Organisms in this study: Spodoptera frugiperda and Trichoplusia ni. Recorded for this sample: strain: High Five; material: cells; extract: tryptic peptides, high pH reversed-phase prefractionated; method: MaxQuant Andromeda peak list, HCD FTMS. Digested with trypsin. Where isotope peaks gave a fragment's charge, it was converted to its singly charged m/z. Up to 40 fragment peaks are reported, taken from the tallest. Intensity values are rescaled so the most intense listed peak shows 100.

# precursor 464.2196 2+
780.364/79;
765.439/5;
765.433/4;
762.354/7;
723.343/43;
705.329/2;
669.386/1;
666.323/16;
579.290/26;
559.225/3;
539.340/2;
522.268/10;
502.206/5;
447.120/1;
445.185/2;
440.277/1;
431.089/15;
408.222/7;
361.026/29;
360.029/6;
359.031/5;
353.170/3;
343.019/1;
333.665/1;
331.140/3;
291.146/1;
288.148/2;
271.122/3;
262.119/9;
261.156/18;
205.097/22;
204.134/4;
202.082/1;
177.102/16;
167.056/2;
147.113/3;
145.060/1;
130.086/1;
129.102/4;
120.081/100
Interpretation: FGGSGGGFGGK
Reliability: firm
Alternatives: none close
Formula: C41H58N12O13
Calculated monoisotopic mass: 926.4246 Da
Precursor mass error: +0.0 ppm
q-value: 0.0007
Residues whose order the peaks leave open: none
Annotated peaks:
147.113: y1+
204.134: y2+
261.156: y3+
408.222: y4+
522.268: y6+
579.290: y7+
666.323: y8+
333.665: y8++
723.343: y9+
780.364: y10+
205.097: b2+
262.119: b3+
129.102: y1-H2O+
130.086: y1-NH3+
705.329: y9-H2O+
353.170: y9-H2O++
762.354: y10-H2O+
331.140: b4-H2O+
445.185: b6-H2O+
502.206: b7-H2O+
177.102: a2+
145.060: int(GS)
202.082: int(GGS)
120.081: immonium F